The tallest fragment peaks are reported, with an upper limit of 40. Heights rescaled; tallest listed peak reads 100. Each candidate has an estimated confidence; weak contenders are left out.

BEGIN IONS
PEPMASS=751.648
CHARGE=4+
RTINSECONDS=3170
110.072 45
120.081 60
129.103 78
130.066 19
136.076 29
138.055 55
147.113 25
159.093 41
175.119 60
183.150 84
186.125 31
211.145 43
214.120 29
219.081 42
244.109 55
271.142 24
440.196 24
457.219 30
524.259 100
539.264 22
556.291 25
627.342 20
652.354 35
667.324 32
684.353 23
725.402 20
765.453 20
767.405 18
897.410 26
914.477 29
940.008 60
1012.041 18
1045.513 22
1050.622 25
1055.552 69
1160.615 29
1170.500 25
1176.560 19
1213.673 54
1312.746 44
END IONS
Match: WGVNVQPLSGSPANFHVYTALLKPHDR (confidence 99%)
PTMs: none | Elemental formula: C138H207N39O37 | Calculated monoisotopic mass: 3002.5515 Da | Cleavages seen: 14 of 26 | Neutral mass: 3002.563 Da | Stretches of unproven order: W1-G2, V3-N4, P7-L8, G10-S11, P12-F15, T19-L22, P24-D26
Identified fragments:
- Imm-H, 110.072
- Imm-F, 120.081
- Imm-Y, 136.076
- Imm-W, 159.093
- y1, 175.119
- internal PL-CO, 183.150
- internal VN-CO, 186.125
- internal PL, 211.145
- internal VN, 214.120
- b2, 244.109
- internal GVN, 271.142
- b4-NH3, 440.196
- b4, 457.219
- y4, 524.259
- b5-NH3, 539.264
- b5, 556.291
- y5, 652.354
- b6-NH3, 667.324
- b6, 684.353
- y12^2+, 725.402
- y16^2+, 940.008
- y18^2+, 1012.041
- y9, 1050.622
- y19^2+, 1055.552
- y21^2+, 1160.615
- y10, 1213.673
- y11, 1312.746

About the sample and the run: The sample originates from Triticum aestivum. Sample details: material: protoplasts; genotype: transient expression of TaSGT1-GFP; treatment: bait TaSGT1-GFP; time: 16 h after transfection; extract: immunoprecipitation eluate. The proteins underwent trypsin digestion. The fragmentation method was HCD.